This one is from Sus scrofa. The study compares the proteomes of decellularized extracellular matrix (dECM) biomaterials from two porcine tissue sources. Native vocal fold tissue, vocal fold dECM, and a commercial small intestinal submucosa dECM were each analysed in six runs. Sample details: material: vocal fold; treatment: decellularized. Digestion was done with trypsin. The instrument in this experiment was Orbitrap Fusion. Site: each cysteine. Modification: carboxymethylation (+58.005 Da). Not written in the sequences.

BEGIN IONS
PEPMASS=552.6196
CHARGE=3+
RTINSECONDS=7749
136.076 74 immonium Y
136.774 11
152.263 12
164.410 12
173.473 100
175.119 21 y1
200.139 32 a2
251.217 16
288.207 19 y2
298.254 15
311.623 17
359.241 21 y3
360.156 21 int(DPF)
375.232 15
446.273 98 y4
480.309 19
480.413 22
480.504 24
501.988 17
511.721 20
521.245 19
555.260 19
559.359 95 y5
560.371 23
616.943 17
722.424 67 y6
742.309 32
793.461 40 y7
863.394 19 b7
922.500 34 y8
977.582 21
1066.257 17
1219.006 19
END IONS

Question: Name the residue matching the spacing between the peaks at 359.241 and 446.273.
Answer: The difference is 87.032, which corresponds to serine (S), residue mass 87.032.

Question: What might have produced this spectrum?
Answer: NLDPFFEAYISALR 99%

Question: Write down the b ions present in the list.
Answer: b7.